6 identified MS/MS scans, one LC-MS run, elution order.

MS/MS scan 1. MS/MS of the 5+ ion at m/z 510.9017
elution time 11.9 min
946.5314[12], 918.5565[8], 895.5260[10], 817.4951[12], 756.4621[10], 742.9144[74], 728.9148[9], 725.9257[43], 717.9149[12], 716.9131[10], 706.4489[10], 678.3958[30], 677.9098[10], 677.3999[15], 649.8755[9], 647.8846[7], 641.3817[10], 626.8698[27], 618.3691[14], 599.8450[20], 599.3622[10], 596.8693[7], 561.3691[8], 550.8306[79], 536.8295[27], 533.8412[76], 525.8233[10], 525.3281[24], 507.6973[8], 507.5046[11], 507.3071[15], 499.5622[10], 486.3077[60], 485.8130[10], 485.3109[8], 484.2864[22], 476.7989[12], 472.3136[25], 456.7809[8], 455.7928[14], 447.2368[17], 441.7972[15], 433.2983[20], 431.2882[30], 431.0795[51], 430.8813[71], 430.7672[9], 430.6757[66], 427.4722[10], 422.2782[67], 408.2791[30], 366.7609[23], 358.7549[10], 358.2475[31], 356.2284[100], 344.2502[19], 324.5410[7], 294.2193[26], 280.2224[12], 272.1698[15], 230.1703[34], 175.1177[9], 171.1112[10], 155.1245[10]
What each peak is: {"175.12": "y1 +R", "272.17": "y2 +P", "441.80": "y5^2 +PK[TMT6plex]R", "485.31": "y6^2 +S", "533.84": "y7^2 +P", "356.23": "y7^3", "626.87": "y9^2 +GE", "677.40": "y10^2 +T", "725.93": "y11^2 +P", "484.29": "y11^3", "294.22": "b1^2 +[TMT6plex]-K[TMT6plex]", "358.25": "b2^2 +Q", "422.28": "b3^2 +Q", "486.31": "b4^2 +Q", "550.83": "b5^2 +E", "599.36": "b6^2 +P", "649.88": "b7^2 +T", "678.40": "b8^2 +G", "742.91": "b9^2 +E", "476.80": "y6-NH3^2", "525.33": "y7-NH3^2", "716.91": "y11-H2O^2", "507.31": "precursor-H2O^5", "507.50": "precursor-NH3^5", "230.17": "whole tag", "485.81": "y6^2 isotope"}
Shortlist:
* [TMT6plex]-K[TMT6plex]QQQEPTGEPSPK[TMT6plex]RPR, 99%
Share of listed intensity explained: 56%
Bonds covered: 13 of 15
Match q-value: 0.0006
Protein match: High mobility group protein HMGI-C (HMGA2, P52926)
Location: 34-49

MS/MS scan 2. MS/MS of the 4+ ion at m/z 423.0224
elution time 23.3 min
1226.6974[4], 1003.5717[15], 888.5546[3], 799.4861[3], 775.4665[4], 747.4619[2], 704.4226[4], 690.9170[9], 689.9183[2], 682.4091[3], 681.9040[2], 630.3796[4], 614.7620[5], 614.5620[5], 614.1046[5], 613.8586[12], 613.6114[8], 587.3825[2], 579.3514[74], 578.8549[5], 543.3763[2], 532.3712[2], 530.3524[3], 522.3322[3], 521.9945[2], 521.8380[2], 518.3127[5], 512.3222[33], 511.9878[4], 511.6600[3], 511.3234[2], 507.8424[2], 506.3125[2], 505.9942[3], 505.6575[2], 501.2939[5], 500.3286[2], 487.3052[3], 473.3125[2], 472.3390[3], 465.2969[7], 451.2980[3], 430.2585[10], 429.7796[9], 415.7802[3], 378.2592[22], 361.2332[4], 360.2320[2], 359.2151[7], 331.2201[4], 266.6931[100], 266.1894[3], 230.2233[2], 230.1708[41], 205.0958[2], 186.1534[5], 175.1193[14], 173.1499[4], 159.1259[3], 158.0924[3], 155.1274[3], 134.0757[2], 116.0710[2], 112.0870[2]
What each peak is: {"175.12": "y1 +R", "532.37": "y2 +K[TMT6plex]", "266.69": "y2^2", "359.22": "b1 +[TMT6plex]-E", "430.26": "b2 +A", "501.29": "b3 +A", "429.78": "b4^2 +K[TMT6plex]", "465.30": "b5^2 +A", "521.84": "b6^2 +L", "579.35": "b7^2 +D", "505.66": "b8^3 +K[TMT6plex]", "158.09": "y1-NH3", "630.38": "y3-NH3", "331.22": "a1", "112.09": "immonium R-NH3", "230.17": "whole tag", "505.99": "b8^3 isotope"}
Shortlist:
* [TMT6plex]-EAAK[TMT6plex]ALDK[TMT6plex]R, 99%
Share of listed intensity explained: 56%
Bonds covered: 8 of 8
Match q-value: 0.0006

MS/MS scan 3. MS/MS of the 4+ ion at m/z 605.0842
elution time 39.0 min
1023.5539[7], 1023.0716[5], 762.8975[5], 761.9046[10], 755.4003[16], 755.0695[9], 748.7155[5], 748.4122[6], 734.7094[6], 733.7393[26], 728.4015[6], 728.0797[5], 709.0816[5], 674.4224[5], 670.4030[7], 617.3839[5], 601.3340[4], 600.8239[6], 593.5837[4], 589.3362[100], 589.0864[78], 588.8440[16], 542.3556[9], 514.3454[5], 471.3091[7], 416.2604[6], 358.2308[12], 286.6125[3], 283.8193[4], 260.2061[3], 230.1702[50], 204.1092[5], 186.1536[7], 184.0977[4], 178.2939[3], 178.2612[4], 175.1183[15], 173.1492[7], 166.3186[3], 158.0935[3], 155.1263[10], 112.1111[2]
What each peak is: {"175.12": "y1 +R", "358.23": "b1 +[+229.1629]-Q", "471.31": "b2 +L", "542.36": "b3 +A", "670.40": "b4 +Q", "514.35": "b5^2 +K[+229.1629]", "761.90": "b9^2", "748.41": "b13^3", "158.09": "y1-NH3", "589.09": "precursor-CH4SO^4", "600.82": "precursor-NH3^4", "230.17": "whole tag", "589.34": "precursor-CH4SO^4 isotope"}
Shortlist:
* [+229.1629]-QLAQK[+229.1629]YNCDK[+229.1629]M[+15.9949]ICR, 90%

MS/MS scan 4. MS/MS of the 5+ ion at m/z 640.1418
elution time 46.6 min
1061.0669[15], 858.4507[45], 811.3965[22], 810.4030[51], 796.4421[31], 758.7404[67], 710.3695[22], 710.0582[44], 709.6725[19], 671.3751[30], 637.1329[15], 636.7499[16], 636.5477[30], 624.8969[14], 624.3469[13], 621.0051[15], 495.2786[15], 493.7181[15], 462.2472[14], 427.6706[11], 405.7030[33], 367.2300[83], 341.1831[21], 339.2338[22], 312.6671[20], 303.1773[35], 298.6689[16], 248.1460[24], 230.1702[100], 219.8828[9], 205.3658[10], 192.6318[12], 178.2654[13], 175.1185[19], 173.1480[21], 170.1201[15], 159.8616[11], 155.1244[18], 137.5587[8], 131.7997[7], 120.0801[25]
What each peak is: {"175.12": "y1 +R", "303.18": "y2 +Q", "671.38": "y12^3", "758.74": "y14^3 +FD", "796.44": "y15^3 +I", "858.45": "y17^3 +GE", "367.23": "b1 +[TMT6plex]-H", "495.28": "b2 +Q", "248.15": "b2^2", "312.67": "b3^2 +E", "341.18": "b4^2 +G", "810.40": "b5 +E", "405.70": "b5^2", "462.25": "b6^2 +I", "339.23": "a1", "636.55": "precursor-H2O^5", "120.08": "immonium F", "230.17": "whole tag", "636.75": "precursor-H2O^5 isotope"}
Shortlist:
* [TMT6plex]-HQEGEIFDTEK[TMT6plex]EK[TMT6plex]YEITEQR, 90%
Share of listed intensity explained: 66%
Bonds covered: 9 of 19
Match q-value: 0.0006

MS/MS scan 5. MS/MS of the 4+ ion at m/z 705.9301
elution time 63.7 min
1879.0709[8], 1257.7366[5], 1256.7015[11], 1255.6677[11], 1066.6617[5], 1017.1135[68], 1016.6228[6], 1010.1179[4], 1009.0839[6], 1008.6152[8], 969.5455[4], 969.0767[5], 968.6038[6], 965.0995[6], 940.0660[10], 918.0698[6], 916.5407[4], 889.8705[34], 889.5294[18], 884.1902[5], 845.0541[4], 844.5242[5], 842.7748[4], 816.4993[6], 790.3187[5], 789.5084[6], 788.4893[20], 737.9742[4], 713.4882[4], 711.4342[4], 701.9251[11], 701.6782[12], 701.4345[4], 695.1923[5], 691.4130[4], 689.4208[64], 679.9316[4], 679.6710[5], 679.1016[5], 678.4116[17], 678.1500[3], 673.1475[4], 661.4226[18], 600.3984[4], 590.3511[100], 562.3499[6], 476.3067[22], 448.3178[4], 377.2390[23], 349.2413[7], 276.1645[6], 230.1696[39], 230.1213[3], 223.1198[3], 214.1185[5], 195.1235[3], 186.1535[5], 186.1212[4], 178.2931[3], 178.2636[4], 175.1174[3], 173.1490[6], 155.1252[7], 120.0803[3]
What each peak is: {"844.52": "y10^2", "918.07": "y11^2 +F", "1017.11": "y13^2 +PT", "678.41": "y13^3", "711.43": "y14^3 +V", "377.24": "b1 +[TMT6plex]-F", "476.31": "b2 +V", "590.35": "b3 +N", "689.42": "b4 +V", "788.49": "b5 +V", "349.24": "a1", "448.32": "a2", "661.42": "a4", "701.43": "precursor-H2O^4", "701.68": "precursor-NH3^4", "214.12": "int(VN)", "120.08": "immonium F", "230.17": "whole tag", "701.93": "precursor-NH3^4 isotope"}
Shortlist:
* [TMT6plex]-FVNVVPTFGK[TMT6plex]K[TMT6plex]K[TMT6plex]GPNANS, 90%
Share of listed intensity explained: 61%
Bonds covered: 7 of 17
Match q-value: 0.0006

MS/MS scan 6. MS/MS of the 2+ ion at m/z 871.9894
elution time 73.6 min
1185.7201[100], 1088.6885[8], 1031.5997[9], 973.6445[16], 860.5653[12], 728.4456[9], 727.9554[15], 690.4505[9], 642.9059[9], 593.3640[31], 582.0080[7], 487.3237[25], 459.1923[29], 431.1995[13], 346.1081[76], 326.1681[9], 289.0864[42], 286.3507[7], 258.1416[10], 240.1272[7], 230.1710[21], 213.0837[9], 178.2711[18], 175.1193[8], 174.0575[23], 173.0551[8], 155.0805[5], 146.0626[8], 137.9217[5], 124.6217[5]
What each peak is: {"175.12": "y1 +R", "690.45": "y4 +GTK[TMT6plex]", "860.57": "y6 +AV", "973.64": "y7 +I", "487.32": "y7^2", "1185.72": "y9 +PD", "593.36": "y9^2", "642.91": "y10^2 +V", "727.96": "y12^2 +GI", "174.06": "b1 +[Acetyl]-M", "289.09": "b2 +D", "346.11": "b3 +G", "459.19": "b4 +I", "146.06": "a1", "431.20": "a4", "173.06": "int(DG)", "230.17": "whole tag"}
Shortlist:
* [Acetyl]-MDGIVPDIAVGTK[TMT6plex]R, 99%
Share of listed intensity explained: 81%
Bonds covered: 9 of 13
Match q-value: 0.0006

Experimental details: Organisms in this study: Homo sapiens and Rattus norvegicus. Proteins were digested with Arg-C. Mass spectrometer: Orbitrap Fusion Lumos. Fragmentation method: HCD.